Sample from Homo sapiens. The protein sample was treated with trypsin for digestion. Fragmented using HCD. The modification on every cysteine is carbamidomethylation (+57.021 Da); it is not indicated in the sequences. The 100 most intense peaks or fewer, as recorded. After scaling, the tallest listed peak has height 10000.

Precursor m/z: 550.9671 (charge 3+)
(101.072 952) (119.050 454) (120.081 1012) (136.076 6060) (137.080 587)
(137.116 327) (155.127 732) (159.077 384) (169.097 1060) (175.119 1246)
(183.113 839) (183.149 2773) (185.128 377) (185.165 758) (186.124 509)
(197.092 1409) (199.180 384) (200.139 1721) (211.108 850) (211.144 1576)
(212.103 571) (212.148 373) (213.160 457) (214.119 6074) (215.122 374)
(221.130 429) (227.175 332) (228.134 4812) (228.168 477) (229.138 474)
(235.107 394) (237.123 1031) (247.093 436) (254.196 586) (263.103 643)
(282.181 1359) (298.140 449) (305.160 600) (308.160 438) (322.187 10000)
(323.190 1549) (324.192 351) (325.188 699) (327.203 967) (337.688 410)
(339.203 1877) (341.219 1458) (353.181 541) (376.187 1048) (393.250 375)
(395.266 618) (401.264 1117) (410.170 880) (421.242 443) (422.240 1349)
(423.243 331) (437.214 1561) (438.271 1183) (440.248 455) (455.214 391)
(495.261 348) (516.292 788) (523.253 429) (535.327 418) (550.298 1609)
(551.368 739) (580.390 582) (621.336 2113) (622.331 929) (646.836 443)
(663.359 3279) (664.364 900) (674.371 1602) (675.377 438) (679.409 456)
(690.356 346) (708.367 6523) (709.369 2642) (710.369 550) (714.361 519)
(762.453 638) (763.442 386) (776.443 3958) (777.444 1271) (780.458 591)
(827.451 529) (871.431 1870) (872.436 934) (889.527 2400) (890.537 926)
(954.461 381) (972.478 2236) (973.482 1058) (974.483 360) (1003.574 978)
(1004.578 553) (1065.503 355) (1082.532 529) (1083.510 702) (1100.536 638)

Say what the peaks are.
Imm-Q at 101.072, Imm-F at 120.081, Imm-Y at 136.076, Imm-Y+i at 137.080, int(SA) at 159.077, y1 at 175.119, int(LP-CO) at 183.149, int(AL) at 185.128, a2 at 200.139, b2-NH3 at 211.108, int(LP) at 211.144, int(LP)+i at 212.148, b2 at 228.134, b2+i at 229.138, int(N(deam)F-CO) at 235.107, int(N(deam)F) at 263.103, y2-NH3 at 305.160, y2 at 322.187, y2+i at 323.190, y2+2i at 324.192, int(NLP) at 325.188, int(PIQ) at 339.203, b3 at 341.219, int(LN(deam)F) at 376.187, b4-NH3 at 421.242, y3 at 437.214, b4 at 438.271, int(PIQT) at 440.248, y5 at 621.336, y11-H2O²⁺ at 646.836, b6 at 679.409, y6-H2O at 690.356, y6 at 708.367, y6+i at 709.369, y6+2i at 710.369, b7-H2O at 762.453, b7-NH3 at 763.442, b7 at 780.458, y7 at 871.431, y7+i at 872.436, y8-H2O at 954.461, y8 at 972.478, y8+i at 973.482, y8+2i at 974.483, y9-H2O at 1082.532, y9-NH3 at 1083.510, y9 at 1100.536

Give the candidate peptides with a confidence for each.
INLPIQTYSALN(deam)FR
P(correct): 99%
Could also be: nothing close

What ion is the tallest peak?
What appears at m/z 322.187 is y2, namely the last 2 residues (FR), charge 1+.

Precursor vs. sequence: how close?
The computed m/z is 550.9665; the error is therefore +1.1 ppm.

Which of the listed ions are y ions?
y1, y2, y3, y5, y6, y7, y8 and y9.

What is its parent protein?
Desmin (DES, P17661), residues 416 to 429.